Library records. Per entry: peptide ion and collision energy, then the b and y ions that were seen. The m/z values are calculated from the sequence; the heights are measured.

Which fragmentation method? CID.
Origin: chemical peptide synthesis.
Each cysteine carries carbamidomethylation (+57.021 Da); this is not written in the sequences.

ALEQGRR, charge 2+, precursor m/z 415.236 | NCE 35
1. 175.119 ; intensité 0.52 "y1"
2. 185.128 ; intensité 0.80 "b2"
3. 258.654 ; intensité 1.00 "y4++"
4. 314.171 ; intensité 0.34 "b3"
5. 323.175 ; intensité 0.36 "y5++"
6. 328.180 ; intensité 0.09 "b6++"
7. 331.220 ; intensité 0.08 "y2"
8. 379.717 ; intensité 0.29 "y6++"
9. 442.230 ; intensité 0.03 "b4"
10. 499.251 ; intensité 0.36 "b5"
11. 516.300 ; intensité 0.12 "y4"
12. 645.343 ; intensité 0.17 "y5"
13. 655.352 ; intensité 0.49 "b6"
14. 758.427 ; intensité 0.01 "y6"

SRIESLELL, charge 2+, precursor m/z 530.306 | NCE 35
1. 244.140 ; intensité 0.01 "b2"
2. 245.186 ; intensité 0.11 "y2"
3. 287.153 ; intensité 0.01 "b5++"
4. 343.695 ; intensité 0.01 "b6++"
5. 357.224 ; intensité 0.01 "b3"
6. 374.229 ; intensité 0.04 "y3"
7. 408.217 ; intensité 0.09 "b7++"
8. 464.759 ; intensité 1.00 "b8++"
9. 486.267 ; intensité 0.05 "b4"
10. 487.313 ; intensité 0.02 "y4"
11. 573.299 ; intensité 0.02 "b5"
12. 574.345 ; intensité 0.03 "y5"
13. 686.383 ; intensité 0.10 "b6"
14. 703.387 ; intensité 0.01 "y6"
15. 815.426 ; intensité 0.31 "b7"
16. 816.471 ; intensité 0.13 "y7"
17. 928.510 ; intensité 0.23 "b8"
18. 972.572 ; intensité 0.01 "y8"

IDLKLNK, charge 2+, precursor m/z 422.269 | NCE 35
1. 147.113 ; intensité 0.05 "y1"
2. 229.118 ; intensité 0.40 "b2"
3. 235.652 ; intensité 0.01 "b4++"
4. 251.671 ; intensité 0.01 "y4++"
5. 261.156 ; intensité 0.05 "y2"
6. 308.213 ; intensité 1.00 "y5++"
7. 342.202 ; intensité 0.03 "b3"
8. 349.216 ; intensité 0.01 "b6++"
9. 365.727 ; intensité 0.31 "y6++"
10. 374.240 ; intensité 0.22 "y3"
11. 470.297 ; intensité 0.03 "b4"
12. 502.335 ; intensité 0.19 "y4"
13. 583.381 ; intensité 0.03 "b5"
14. 615.419 ; intensité 0.91 "y5"
15. 697.424 ; intensité 0.09 "b6"
16. 730.446 ; intensité 0.36 "y6"

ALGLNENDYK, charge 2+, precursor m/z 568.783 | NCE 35
1. 185.128 ; intensité 0.14 "b2"
2. 242.150 ; intensité 0.15 "b3"
3. 310.176 ; intensité 0.25 "y2"
4. 355.234 ; intensité 0.10 "b4"
5. 391.669 ; intensité 0.02 "y6++"
6. 425.203 ; intensité 0.04 "y3"
7. 448.211 ; intensité 0.01 "y7++"
8. 469.277 ; intensité 0.04 "b5"
9. 476.722 ; intensité 0.17 "y8++"
10. 533.264 ; intensité 0.13 "y9++"
11. 539.246 ; intensité 0.11 "y4"
12. 598.320 ; intensité 0.02 "b6"
13. 668.289 ; intensité 0.14 "y5"
14. 712.362 ; intensité 0.01 "b7"
15. 782.332 ; intensité 0.70 "y6"
16. 827.389 ; intensité 0.25 "b8"
17. 895.416 ; intensité 0.08 "y7"
18. 952.437 ; intensité 1.00 "y8"
19. 990.453 ; intensité 0.03 "b9"
20. 1065.521 ; intensité 0.01 "y9"

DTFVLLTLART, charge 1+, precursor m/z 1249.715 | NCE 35
1. 347.204 ; intensité 0.01 "y3"
2. 364.150 ; intensité 0.01 "b3"
3. 460.288 ; intensité 0.01 "y4"
4. 463.219 ; intensité 0.03 "b4"
5. 561.336 ; intensité 0.01 "y5"
6. 576.303 ; intensité 0.03 "b5"
7. 674.420 ; intensité 0.01 "y6"
8. 689.387 ; intensité 0.03 "b6"
9. 787.504 ; intensité 0.01 "y7"
10. 790.435 ; intensité 0.02 "b7"
11. 886.572 ; intensité 0.02 "y8"
12. 903.519 ; intensité 0.01 "b8"
13. 974.556 ; intensité 0.01 "b9"
14. 1033.641 ; intensité 0.08 "y9"
15. 1130.657 ; intensité 0.27 "b10"
16. 1134.688 ; intensité 1.00 "y10"

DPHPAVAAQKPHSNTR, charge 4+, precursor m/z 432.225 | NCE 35
1. 138.587 ; intensité 0.01 "y2++"
2. 175.119 ; intensité 0.01 "y1"
3. 213.087 ; intensité 0.01 "b2"
4. 224.103 ; intensité 0.01 "b4++"
5. 237.789 ; intensité 0.01 "y6+++"
6. 239.124 ; intensité 0.01 "y4++"
7. 276.167 ; intensité 0.01 "y2"
8. 280.488 ; intensité 0.01 "y7+++"
9. 307.654 ; intensité 0.01 "y5++"
10. 309.156 ; intensité 0.01 "b6++"
11. 323.174 ; intensité 0.01 "y8+++"
12. 339.182 ; intensité 0.01 "b10+++"
13. 344.674 ; intensité 0.01 "b7++"
14. 346.853 ; intensité 0.01 "y9+++"
15. 350.146 ; intensité 0.01 "b3"
16. 356.180 ; intensité 0.01 "y6++"
17. 390.210 ; intensité 0.01 "y3"
18. 403.555 ; intensité 1.00 "y11+++"
19. 417.219 ; intensité 0.01 "b12+++"
20. 420.228 ; intensité 0.01 "y7++"
21. 427.234 ; intensité 0.01 "y12+++"
22. 444.222 ; intensité 0.01 "b9++"
23. 447.199 ; intensité 0.01 "b4"
24. 459.585 ; intensité 0.19 "y13+++"
25. 477.242 ; intensité 0.01 "y4"
26. 484.244 ; intensité 0.03 "b14+++"
27. 484.257 ; intensité 0.03 "y8++"
28. 505.271 ; intensité 0.04 "y14+++"
29. 508.270 ; intensité 0.01 "b10++"
30. 518.236 ; intensité 0.01 "b5"
31. 519.776 ; intensité 0.03 "y9++"
32. 537.622 ; intensité 0.01 "y15+++"
33. 555.294 ; intensité 0.05 "y10++"
34. 556.796 ; intensité 0.01 "b11++"
35. 604.828 ; intensité 0.01 "y11++"
36. 614.300 ; intensité 0.01 "y5"
37. 617.304 ; intensité 0.01 "b6"
38. 688.341 ; intensité 0.01 "b7"
39. 711.353 ; intensité 0.01 "y6"
40. 759.378 ; intensité 0.01 "b8"
41. 839.448 ; intensité 0.01 "y7"

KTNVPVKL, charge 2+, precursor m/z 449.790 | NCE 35
1. 132.102 ; intensité 0.03 "y1"
2. 222.134 ; intensité 0.01 "b4++"
3. 230.150 ; intensité 0.03 "b2"
4. 260.197 ; intensité 0.25 "y2"
5. 278.197 ; intensité 0.01 "y5++"
6. 320.195 ; intensité 0.01 "b6++"
7. 335.218 ; intensité 0.16 "y6++"
8. 344.193 ; intensité 0.01 "b3"
9. 359.265 ; intensité 0.02 "y3"
10. 384.242 ; intensité 1.00 "b7++"
11. 443.261 ; intensité 0.07 "b4"
12. 456.318 ; intensité 0.28 "y4"
13. 540.314 ; intensité 0.04 "b5"
14. 555.386 ; intensité 0.04 "y5"
15. 639.382 ; intensité 0.92 "b6"
16. 669.429 ; intensité 0.18 "y6"
17. 767.477 ; intensité 0.23 "b7"
18. 770.477 ; intensité 0.41 "y7"

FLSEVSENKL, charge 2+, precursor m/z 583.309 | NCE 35
1. 260.197 ; intensité 0.04 "y2"
2. 261.160 ; intensité 0.07 "b2"
3. 345.195 ; intensité 0.01 "y6++"
4. 348.192 ; intensité 0.03 "b3"
5. 374.240 ; intensité 0.03 "y3"
6. 453.232 ; intensité 0.07 "y8++"
7. 477.234 ; intensité 0.07 "b4"
8. 503.282 ; intensité 0.32 "y4"
9. 517.761 ; intensité 1.00 "b9++"
10. 576.303 ; intensité 0.03 "b5"
11. 590.314 ; intensité 0.05 "y5"
12. 663.335 ; intensité 0.02 "b6"
13. 689.383 ; intensité 0.07 "y6"
14. 792.377 ; intensité 0.02 "b7"
15. 818.425 ; intensité 0.03 "y7"
16. 905.457 ; intensité 0.26 "y8"
17. 906.420 ; intensité 0.12 "b8"
18. 1018.542 ; intensité 0.01 "y9"
19. 1034.515 ; intensité 0.15 "b9"

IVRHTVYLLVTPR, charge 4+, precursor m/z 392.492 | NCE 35
1. 136.589 ; intensité 0.02 "y2++"
2. 169.445 ; intensité 0.05 "b4+++"
3. 175.119 ; intensité 0.03 "y1"
4. 185.134 ; intensité 0.04 "b3++"
5. 187.113 ; intensité 0.06 "y3++"
6. 203.127 ; intensité 0.01 "b5+++"
7. 213.160 ; intensité 0.01 "b2"
8. 236.648 ; intensité 0.09 "y4++"
9. 253.664 ; intensité 0.01 "b4++"
10. 272.172 ; intensité 0.23 "y2"
11. 290.505 ; intensité 0.01 "b7+++"
12. 293.190 ; intensité 0.02 "y5++"
13. 304.187 ; intensité 0.01 "b5++"
14. 328.199 ; intensité 0.01 "b8+++"
15. 353.722 ; intensité 0.03 "b6++"
16. 365.894 ; intensité 0.12 "b9+++"
17. 369.261 ; intensité 0.02 "b3"
18. 373.219 ; intensité 0.57 "y3"
19. 398.917 ; intensité 0.06 "b10+++"
20. 400.236 ; intensité 0.01 "y10+++"
21. 431.263 ; intensité 0.01 "y7++"
22. 432.599 ; intensité 0.16 "b11+++"
23. 435.253 ; intensité 0.04 "b7++"
24. 452.270 ; intensité 0.01 "y11+++"
25. 464.950 ; intensité 0.01 "b12+++"
26. 472.288 ; intensité 0.26 "y4"
27. 480.797 ; intensité 0.06 "y8++"
28. 485.293 ; intensité 0.01 "y12+++"
29. 491.795 ; intensité 0.66 "b8++"
30. 506.320 ; intensité 0.01 "b4"
31. 531.321 ; intensité 0.05 "y9++"
32. 548.337 ; intensité 1.00 "b9++"
33. 585.372 ; intensité 0.01 "y5"
34. 597.872 ; intensité 0.26 "b10++"
35. 599.851 ; intensité 0.01 "y10++"
36. 607.367 ; intensité 0.01 "b5"
37. 648.395 ; intensité 0.01 "b11++"
38. 698.456 ; intensité 0.01 "y6"
39. 706.436 ; intensité 0.01 "b6"
40. 727.436 ; intensité 0.01 "y12++"
41. 869.499 ; intensité 0.01 "b7"
42. 982.583 ; intensité 0.01 "b8"

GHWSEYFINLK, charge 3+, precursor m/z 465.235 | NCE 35
1. 147.113 ; intensité 0.08 "y1"
2. 191.087 ; intensité 0.03 "b3++"
3. 195.088 ; intensité 0.02 "b2"
4. 244.166 ; intensité 0.19 "y4++"
5. 260.197 ; intensité 0.35 "y2"
6. 299.124 ; intensité 0.20 "b5++"
7. 317.700 ; intensité 0.76 "y5++"
8. 374.240 ; intensité 0.27 "y3"
9. 380.656 ; intensité 0.77 "b6++"
10. 381.167 ; intensité 0.26 "b3"
11. 399.231 ; intensité 0.55 "y6++"
12. 454.190 ; intensité 1.00 "b7++"
13. 468.199 ; intensité 0.01 "b4"
14. 487.324 ; intensité 0.97 "y4"
15. 507.269 ; intensité 0.02 "y8++"
16. 510.732 ; intensité 0.22 "b8++"
17. 567.754 ; intensité 0.08 "b9++"
18. 597.242 ; intensité 0.35 "b5"
19. 600.308 ; intensité 0.05 "y9++"
20. 624.296 ; intensité 0.08 "b10++"
21. 634.392 ; intensité 0.97 "y5"
22. 760.305 ; intensité 0.32 "b6"
23. 797.456 ; intensité 0.24 "y6"
24. 907.373 ; intensité 0.04 "b7"
25. 926.498 ; intensité 0.01 "y7"
26. 1013.530 ; intensité 0.01 "y8"
27. 1020.457 ; intensité 0.01 "b8"
28. 1134.500 ; intensité 0.01 "b9"

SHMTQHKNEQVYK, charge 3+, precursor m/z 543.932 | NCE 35
1. 205.126 ; intensité 0.01 "y3++"
2. 225.098 ; intensité 0.25 "b2"
3. 229.097 ; intensité 0.01 "b4++"
4. 269.155 ; intensité 0.03 "y4++"
5. 293.126 ; intensité 0.01 "b5++"
6. 310.176 ; intensité 0.06 "y2"
7. 356.139 ; intensité 0.07 "b3"
8. 361.656 ; intensité 0.02 "b6++"
9. 409.245 ; intensité 0.02 "y3"
10. 425.703 ; intensité 0.14 "b7++"
11. 454.745 ; intensité 0.14 "y7++"
12. 457.186 ; intensité 0.08 "b4"
13. 482.725 ; intensité 0.10 "b8++"
14. 523.275 ; intensité 0.14 "y8++"
15. 547.246 ; intensité 0.01 "b9++"
16. 585.245 ; intensité 0.09 "b5"
17. 587.304 ; intensité 0.05 "y9++"
18. 611.275 ; intensité 0.09 "b10++"
19. 637.828 ; intensité 0.26 "y10++"
20. 660.809 ; intensité 0.09 "b11++"
21. 666.346 ; intensité 0.05 "y5"
22. 703.348 ; intensité 1.00 "y11++"
23. 722.304 ; intensité 0.07 "b6"
24. 742.341 ; intensité 0.22 "b12++"
25. 780.389 ; intensité 0.21 "y6"
26. 908.484 ; intensité 0.03 "y7"
27. 964.442 ; intensité 0.01 "b8"
28. 1045.542 ; intensité 0.01 "y8"
29. 1173.601 ; intensité 0.01 "y9"
30. 1221.543 ; intensité 0.01 "b10"

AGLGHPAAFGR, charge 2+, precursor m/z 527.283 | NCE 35
1. 175.119 ; intensité 0.03 "y1"
2. 232.140 ; intensité 0.02 "y2"
3. 242.150 ; intensité 0.02 "b3"
4. 261.145 ; intensité 0.01 "y5++"
5. 267.145 ; intensité 0.01 "b6++"
6. 299.171 ; intensité 0.01 "b4"
7. 309.672 ; intensité 0.02 "y6++"
8. 338.182 ; intensité 0.01 "b8++"
9. 378.201 ; intensité 0.09 "y7++"
10. 379.209 ; intensité 0.04 "y3"
11. 406.712 ; intensité 0.08 "y8++"
12. 411.716 ; intensité 0.04 "b9++"
13. 436.230 ; intensité 0.40 "b5"
14. 440.227 ; intensité 0.02 "b10++"
15. 450.246 ; intensité 0.05 "y4"
16. 463.254 ; intensité 0.16 "y9++"
17. 491.764 ; intensité 0.09 "y10++"
18. 521.283 ; intensité 0.03 "y5"
19. 533.283 ; intensité 0.01 "b6"
20. 604.320 ; intensité 0.03 "b7"
21. 618.336 ; intensité 1.00 "y6"
22. 675.357 ; intensité 0.03 "b8"
23. 755.395 ; intensité 0.06 "y7"
24. 812.416 ; intensité 0.07 "y8"
25. 822.426 ; intensité 0.04 "b9"
26. 879.447 ; intensité 0.02 "b10"
27. 925.500 ; intensité 0.01 "y9"
28. 982.522 ; intensité 0.01 "y10"